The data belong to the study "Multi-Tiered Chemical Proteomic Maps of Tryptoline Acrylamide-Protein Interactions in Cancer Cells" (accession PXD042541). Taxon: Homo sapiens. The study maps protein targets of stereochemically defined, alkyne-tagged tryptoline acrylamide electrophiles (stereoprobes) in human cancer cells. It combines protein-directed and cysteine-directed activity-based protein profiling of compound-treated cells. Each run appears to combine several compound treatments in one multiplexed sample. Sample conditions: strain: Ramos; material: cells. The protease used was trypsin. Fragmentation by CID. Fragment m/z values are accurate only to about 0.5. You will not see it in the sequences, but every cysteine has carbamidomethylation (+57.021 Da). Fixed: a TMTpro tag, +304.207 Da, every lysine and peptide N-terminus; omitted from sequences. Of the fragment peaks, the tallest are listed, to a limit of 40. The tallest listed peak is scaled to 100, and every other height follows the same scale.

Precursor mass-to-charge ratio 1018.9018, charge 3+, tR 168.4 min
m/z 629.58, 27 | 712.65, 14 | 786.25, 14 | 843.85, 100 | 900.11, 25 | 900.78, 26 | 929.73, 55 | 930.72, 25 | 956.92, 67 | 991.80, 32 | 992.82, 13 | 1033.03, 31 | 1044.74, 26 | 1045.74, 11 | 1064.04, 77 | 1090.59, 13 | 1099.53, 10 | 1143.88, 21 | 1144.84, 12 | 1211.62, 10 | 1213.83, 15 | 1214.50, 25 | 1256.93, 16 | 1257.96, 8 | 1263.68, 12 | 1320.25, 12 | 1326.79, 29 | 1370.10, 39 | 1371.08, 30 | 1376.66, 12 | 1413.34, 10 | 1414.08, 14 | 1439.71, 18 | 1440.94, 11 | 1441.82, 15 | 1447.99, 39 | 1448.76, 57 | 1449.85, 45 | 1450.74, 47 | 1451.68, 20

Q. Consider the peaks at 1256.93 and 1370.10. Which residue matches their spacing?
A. The distance between the peaks is 113.17, which fits the residue mass of leucine or isoleucine (L/I), 113.08.

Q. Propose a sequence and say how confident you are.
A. VTELEDKFDLLVDANDVILER - 99%

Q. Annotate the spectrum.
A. y5 = 629.58, y8 +AND = 929.73, y9 +D = 1044.74, y10 +V = 1143.88, y11 +L = 1256.93, y12 +L = 1370.10, y15^2 +KFD = 1033.03, y18^2 +LED = 1211.62, b6 = 991.80, b7^2 +K = 712.65, b8^2 +F = 786.25, b9^2 +D = 843.85, b10^2 +L = 900.11, b11^2 +L = 956.92, b13^2 +VD = 1064.04, b14^2 +A = 1099.53, b16^2 +ND = 1213.83, b17^2 +V = 1263.68, b19^2 +IL = 1376.66, y16^2 or b14-H2O^2 = 1090.59, y8 iso1 = 930.72, b6 iso1 = 992.82, y9 iso1 = 1045.74, y10 iso1 = 1144.84, y11 iso1 = 1257.96, y12 iso1 = 1371.08

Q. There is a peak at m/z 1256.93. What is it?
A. The ion at m/z 1256.93 is y11, corresponding to the last 11 residues (LVDANDVILER), charge 1+.

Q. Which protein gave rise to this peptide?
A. Exosome complex component 10 (EXOSC10, Q01780), residues 103 to 123.

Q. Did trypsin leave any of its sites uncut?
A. 1: after K7.